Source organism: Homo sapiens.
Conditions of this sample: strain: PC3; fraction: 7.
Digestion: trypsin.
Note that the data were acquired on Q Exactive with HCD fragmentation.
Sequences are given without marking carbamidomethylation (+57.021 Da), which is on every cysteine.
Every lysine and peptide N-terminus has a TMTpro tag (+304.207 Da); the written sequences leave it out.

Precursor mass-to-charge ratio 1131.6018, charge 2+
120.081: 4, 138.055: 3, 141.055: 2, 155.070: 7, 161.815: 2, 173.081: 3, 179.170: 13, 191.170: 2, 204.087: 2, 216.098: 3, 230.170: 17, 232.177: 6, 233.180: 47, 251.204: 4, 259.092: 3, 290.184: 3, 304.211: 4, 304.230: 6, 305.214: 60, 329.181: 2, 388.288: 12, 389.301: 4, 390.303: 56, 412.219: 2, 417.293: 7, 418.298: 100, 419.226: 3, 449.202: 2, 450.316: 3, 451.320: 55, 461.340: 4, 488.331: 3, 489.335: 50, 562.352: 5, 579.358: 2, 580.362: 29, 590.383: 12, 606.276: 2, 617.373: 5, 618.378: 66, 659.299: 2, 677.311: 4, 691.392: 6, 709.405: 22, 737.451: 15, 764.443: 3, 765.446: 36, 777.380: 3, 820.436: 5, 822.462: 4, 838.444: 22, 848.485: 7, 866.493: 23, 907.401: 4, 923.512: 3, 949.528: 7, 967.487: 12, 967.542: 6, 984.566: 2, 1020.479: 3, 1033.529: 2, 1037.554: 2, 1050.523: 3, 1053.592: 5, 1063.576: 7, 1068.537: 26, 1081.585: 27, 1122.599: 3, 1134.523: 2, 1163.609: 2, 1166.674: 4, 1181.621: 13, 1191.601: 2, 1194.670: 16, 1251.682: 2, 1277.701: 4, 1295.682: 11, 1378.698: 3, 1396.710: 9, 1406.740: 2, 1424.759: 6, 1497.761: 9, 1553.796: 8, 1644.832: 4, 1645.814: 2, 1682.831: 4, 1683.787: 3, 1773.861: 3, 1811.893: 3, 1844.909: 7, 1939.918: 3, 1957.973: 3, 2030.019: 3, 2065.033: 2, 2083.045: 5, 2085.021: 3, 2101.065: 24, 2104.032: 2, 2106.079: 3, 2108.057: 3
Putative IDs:
* IAEFTTNLTEEEEK 0.99
Formula: C87[13C]14H162N18[15N]4O35; Monoisotopic mass: 2261.1924 Da; Precursor error: -1.5 ppm; Bond coverage: 13 of 13; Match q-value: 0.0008; Species: Homo sapiens
Annotated peaks:
m/z 418.298: b1
m/z 618.378: b3
m/z 305.214: whole tag
m/z 390.303: a1
m/z 451.320: y1
m/z 489.335: b2
m/z 765.446: b4
m/z 580.362: y2
m/z 1081.585: b7
m/z 1068.537: y6
m/z 866.493: b5
m/z 838.444: y4
m/z 709.405: y3
m/z 1194.670: b8
m/z 737.451: a4
m/z 1181.621: y7
m/z 590.383: a3
m/z 967.487: y5
m/z 1396.710: y9
m/z 1497.761: y10
m/z 1553.796: b11
m/z 949.528: b6-H2O
m/z 1063.576: b7-H2O
m/z 848.485: b5-H2O
m/z 1844.909: y13
m/z 967.542: b6
m/z 691.392: y3-H2O
m/z 1424.759: b10
m/z 820.436: y4-H2O
m/z 562.352: y2-H2O
m/z 1053.592: a7
m/z 1277.701: b9-H2O
m/z 120.081: imm F
m/z 461.340: a2
m/z 1644.832: y11
m/z 1682.831: b12
m/z 1166.674: a8
m/z 1811.893: b13
m/z 1773.861: y12
m/z 1122.599: precursor-H2O^2
m/z 259.092: internal EE
m/z 216.098: internal TN
m/z 1050.523: y6-H2O
m/z 1378.698: y9-H2O
m/z 1406.740: b10-H2O
m/z 449.202: internal AEFT
m/z 1163.609: y7-H2O
m/z 329.181: internal TNL